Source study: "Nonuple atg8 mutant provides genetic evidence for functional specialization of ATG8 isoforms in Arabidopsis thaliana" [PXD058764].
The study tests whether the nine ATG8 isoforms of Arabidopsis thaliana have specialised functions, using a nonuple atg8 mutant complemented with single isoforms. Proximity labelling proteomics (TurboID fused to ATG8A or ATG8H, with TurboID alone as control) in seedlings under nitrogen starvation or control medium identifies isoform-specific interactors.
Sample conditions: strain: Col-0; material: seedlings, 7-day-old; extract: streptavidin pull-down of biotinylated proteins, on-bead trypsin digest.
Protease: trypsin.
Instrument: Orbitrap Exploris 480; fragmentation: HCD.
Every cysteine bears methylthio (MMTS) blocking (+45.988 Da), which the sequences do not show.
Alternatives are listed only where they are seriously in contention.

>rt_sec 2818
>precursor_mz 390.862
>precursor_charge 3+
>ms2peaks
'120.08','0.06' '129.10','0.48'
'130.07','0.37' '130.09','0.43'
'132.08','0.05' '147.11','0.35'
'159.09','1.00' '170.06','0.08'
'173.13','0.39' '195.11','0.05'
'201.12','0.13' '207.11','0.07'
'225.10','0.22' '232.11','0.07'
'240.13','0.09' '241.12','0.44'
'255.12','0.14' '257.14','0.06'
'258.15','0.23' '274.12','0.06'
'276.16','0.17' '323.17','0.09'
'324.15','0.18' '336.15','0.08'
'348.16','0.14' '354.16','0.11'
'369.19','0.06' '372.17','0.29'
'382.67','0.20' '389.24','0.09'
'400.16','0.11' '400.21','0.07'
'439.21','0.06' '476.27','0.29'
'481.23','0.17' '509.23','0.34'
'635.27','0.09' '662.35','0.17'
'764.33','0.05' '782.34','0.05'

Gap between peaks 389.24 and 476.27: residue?
The observed gap, 87.03, agrees with the residue mass of serine (S), 87.03.

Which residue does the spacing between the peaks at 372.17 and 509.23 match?
Measured gap 137.06 versus residue mass 137.06: a match to histidine (H).

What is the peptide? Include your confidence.
* HSFHWSLEK (very strong)

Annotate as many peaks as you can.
[(147.11, "y1"), (276.16, "y2"), (389.24, "y3"), (476.27, "y4"), (662.35, "y5"), (400.21, "y6(2+)"), (225.10, "b2"), (372.17, "b3"), (509.23, "b4"), (255.12, "b4(2+)"), (348.16, "b5(2+)"), (782.34, "b6"), (129.10, "y1-H2O"), (130.09, "y1-NH3"), (258.15, "y2-H2O"), (323.17, "y5-NH3(2+)"), (354.16, "b3-H2O"), (764.33, "b6-H2O"), (382.67, "b6-H2O(2+)"), (439.21, "b7-H2O(2+)"), (481.23, "a4"), (173.13, "int SL-CO"), (201.12, "int SL"), (274.12, "int WS"), (324.15, "int HW"), (120.08, "immonium F"), (159.09, "immonium W")]

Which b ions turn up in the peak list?
b2, b3, b4, b5 and b6.